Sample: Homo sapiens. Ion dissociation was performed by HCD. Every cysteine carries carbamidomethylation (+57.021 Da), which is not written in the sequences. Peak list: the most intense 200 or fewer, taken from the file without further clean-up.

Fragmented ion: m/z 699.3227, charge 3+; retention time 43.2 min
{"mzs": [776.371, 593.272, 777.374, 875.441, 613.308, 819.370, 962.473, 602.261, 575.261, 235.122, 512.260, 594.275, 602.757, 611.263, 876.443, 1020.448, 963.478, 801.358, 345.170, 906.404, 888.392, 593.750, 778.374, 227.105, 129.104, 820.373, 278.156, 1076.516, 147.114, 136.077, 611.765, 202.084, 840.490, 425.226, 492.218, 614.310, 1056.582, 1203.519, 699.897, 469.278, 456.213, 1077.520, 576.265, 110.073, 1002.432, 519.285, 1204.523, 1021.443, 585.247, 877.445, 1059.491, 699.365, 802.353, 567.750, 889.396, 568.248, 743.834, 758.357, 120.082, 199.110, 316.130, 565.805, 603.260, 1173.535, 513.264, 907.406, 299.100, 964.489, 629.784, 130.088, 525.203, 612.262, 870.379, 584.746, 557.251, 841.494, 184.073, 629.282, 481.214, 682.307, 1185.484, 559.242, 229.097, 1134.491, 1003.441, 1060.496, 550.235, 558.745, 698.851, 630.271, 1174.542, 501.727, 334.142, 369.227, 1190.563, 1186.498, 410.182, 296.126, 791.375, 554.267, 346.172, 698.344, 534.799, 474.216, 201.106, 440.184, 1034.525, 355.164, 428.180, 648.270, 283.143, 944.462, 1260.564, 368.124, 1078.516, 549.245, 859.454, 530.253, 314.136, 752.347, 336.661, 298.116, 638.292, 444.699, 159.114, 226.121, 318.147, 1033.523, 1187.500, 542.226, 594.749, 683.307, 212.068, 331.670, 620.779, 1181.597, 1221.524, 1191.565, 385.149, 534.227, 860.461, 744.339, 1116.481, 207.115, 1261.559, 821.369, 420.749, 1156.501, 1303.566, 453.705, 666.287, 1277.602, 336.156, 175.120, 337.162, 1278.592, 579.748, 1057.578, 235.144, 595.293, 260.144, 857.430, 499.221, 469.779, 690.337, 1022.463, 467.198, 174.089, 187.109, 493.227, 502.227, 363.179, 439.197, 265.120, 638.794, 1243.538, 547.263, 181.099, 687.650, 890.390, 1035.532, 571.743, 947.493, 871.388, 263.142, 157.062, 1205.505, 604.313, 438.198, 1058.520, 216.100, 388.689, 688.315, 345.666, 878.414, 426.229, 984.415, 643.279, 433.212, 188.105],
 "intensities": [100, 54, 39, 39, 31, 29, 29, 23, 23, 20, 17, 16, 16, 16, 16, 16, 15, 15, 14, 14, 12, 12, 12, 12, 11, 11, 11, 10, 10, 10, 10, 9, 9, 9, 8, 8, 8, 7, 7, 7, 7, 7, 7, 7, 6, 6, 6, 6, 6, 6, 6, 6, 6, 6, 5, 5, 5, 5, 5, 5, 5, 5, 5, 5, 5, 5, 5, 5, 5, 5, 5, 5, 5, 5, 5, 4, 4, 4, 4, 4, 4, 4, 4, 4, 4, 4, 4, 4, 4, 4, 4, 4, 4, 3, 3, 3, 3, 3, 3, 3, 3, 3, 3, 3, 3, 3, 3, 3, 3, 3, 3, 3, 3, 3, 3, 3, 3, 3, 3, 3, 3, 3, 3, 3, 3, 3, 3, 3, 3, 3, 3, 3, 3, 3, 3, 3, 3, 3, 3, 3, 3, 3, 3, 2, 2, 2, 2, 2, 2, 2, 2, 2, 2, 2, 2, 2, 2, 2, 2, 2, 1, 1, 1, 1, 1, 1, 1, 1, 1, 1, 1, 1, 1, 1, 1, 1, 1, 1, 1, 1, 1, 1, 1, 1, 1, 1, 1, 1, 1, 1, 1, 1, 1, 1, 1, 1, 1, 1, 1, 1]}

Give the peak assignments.
110.073 (imm. H), 120.082 (imm. F), 129.104 (y1-H2O), 130.088 (y1-NH3), 136.077 (imm. Y), 147.114 (y1), 159.114 (internal SV-CO), 174.089 (internal SN-CO), 181.099 (internal TP-H2O), 184.073 (internal SN-H2O), 187.109 (internal SV), 199.110 (internal TP), 202.084 (internal SN), 226.121 (internal PQ), 227.105 (internal PE), 229.097 (internal NN), 235.122 (b2), 235.144 (internal VY-CO), 260.144 (y2-H2O), 263.142 (internal VY), 265.120 (internal YT), 278.156 (y2), 296.126 (internal PES-H2O), 298.116 (internal SNN-H2O), 314.136 (internal PES), 316.130 (internal SNN), 318.147 (internal TSF-H2O), 336.156 (internal TSF), 336.661 (b6-H2O++), 337.162 (b6-H2O++ isotope), 345.170 (b3-H2O), 345.666 (b6++), 346.172 (b3-H2O isotope), 355.164 (internal PQE), 363.179 (b3), 388.689 (y6++), 425.226 (y3), 426.229 (y3 isotope), 428.180 (internal PESN), 444.699 (b8-H2O++), 453.705 (b8++), 456.213 (internal PQET), 467.198 (internal TSFM), 474.216 (b4-H2O), 499.221 (internal YTSF), 501.727 (b9-H2O++), 502.227 (b9-H2O++ isotope), 512.260 (y4), 513.264 (y4 isotope), 530.253 (y9-NH3++), 542.226 (internal PESNN), 558.745 (b10-H2O++), 559.242 (b10-NH3++), 567.750 (b10++), 568.248 (b10++ isotope), 575.261 (b5-H2O), 576.265 (b5-H2O isotope), 593.272 (b5), 594.275 (b5 isotope), 595.293 (y5-H2O), 602.261 (b11-H2O++), 602.757 (b11-H2O++ isotope), 603.260 (b11-H2O++ 2nd isotope), 611.263 (b11++), 611.765 (b11++ isotope), 612.262 (b11++ 2nd isotope), 613.308 (y5), 614.310 (y5 isotope), 682.307 (internal PQETPE), 683.307 (internal PQETPE isotope), 743.834 (y13-NH3++), 744.339 (y13-NH3++ isotope), 752.347 (y13++), 758.357 (y6-H2O), 776.371 (y6), 777.374 (y6 isotope), 778.374 (y6 2nd isotope), 791.375 (a7), 801.358 (b7-H2O), 819.370 (b7), 820.373 (b7 isotope), 821.369 (b7 2nd isotope), 857.430 (y7-H2O), 875.441 (y7), 876.443 (y7 isotope), 877.445 (y7 2nd isotope), 878.414 (a8), 888.392 (b8-H2O), 889.396 (b8-H2O isotope), 906.404 (b8), 907.406 (b8 isotope), 944.462 (y8-H2O), 962.473 (y8), 963.478 (y8 isotope), 964.489 (y8 2nd isotope), 1002.432 (b9-H2O), 1003.441 (b9-H2O isotope), 1020.448 (b9), 1021.443 (b9 isotope), 1059.491 (y9-NH3), 1060.496 (y9-NH3 isotope), 1076.516 (y9), 1077.520 (y9 isotope), 1078.516 (y9 2nd isotope), 1116.481 (b10-H2O), 1134.491 (b10), 1173.535 (y10-NH3), 1174.542 (y10-NH3 isotope), 1190.563 (y10), 1191.565 (y10 isotope), 1203.519 (b11-H2O), 1204.523 (b11-H2O isotope), 1221.524 (b11), 1260.564 (y11-NH3), 1261.559 (y11-NH3 isotope), 1277.602 (y11), 1303.566 (b12-NH3)

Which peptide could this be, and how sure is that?
HPQETPESNNSVYTSFMK
ID confidence: 99%

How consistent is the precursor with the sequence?
The theoretical m/z is 699.3178, which gives an error of +7.0 ppm.

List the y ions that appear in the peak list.
y1, y2, y3, y4, y5, y6, y7, y8, y9, y10, y11 and y13.